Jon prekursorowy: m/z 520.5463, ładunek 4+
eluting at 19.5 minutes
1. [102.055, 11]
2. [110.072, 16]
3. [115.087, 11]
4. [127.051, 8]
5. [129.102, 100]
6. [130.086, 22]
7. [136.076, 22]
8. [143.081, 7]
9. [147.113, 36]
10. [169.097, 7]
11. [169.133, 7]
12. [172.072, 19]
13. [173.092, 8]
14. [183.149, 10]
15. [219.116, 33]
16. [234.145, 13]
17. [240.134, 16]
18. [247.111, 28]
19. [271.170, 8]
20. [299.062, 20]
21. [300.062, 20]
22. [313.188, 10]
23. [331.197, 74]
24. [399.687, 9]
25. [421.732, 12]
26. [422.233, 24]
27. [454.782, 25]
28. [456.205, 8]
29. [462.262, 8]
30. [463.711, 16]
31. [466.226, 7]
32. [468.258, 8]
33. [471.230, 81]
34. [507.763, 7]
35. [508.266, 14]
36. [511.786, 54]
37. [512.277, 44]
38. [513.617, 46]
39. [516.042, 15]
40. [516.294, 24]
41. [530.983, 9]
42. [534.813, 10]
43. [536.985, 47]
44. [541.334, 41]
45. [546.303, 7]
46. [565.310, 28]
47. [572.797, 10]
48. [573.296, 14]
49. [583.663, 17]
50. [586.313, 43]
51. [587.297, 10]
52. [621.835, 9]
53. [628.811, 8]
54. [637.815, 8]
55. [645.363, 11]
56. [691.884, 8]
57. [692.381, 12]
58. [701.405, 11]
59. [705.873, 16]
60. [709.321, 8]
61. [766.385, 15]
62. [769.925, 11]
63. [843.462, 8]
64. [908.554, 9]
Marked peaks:
147.113 y1
234.145 y2
331.197 y3
541.334 y5
271.170 y5 2+
908.554 y9
454.782 y9 2+
536.985 y15 3+
471.230 b4
586.313 b10 2+
705.873 b13 2+
769.925 b14 2+
513.617 b14 3+
583.663 b16 3+
129.102 y1-H2O
130.086 y1-NH3
313.188 y3-H2O
516.042 prec-H2O 4+
516.294 prec-NH3 4+
115.087 int. AA-CO
143.081 int. AA
169.097 int. PA
240.134 int. PAA
102.055 immonium E
Best candidate: QRADSRESLKPAAKPLPSK
Posterior probability: 90%
Elemental formula: C89H155N29O28 | Backbone bonds with an ion: 7 of 18 | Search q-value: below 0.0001 | Protein's organism: Homo sapiens | Stretches of unproven order: Q1-D4, S5-K10, P11-A13, P15-L16

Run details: The biological material was derived from Homo sapiens. The sample: material: brain; extract: sarkosyl-insoluble fraction; clinical group: Parkinson's disease; method: label-free LC-MS/MS, Q Exactive Plus. The protein sample was treated with trypsin for digestion. Frag. method: HCD.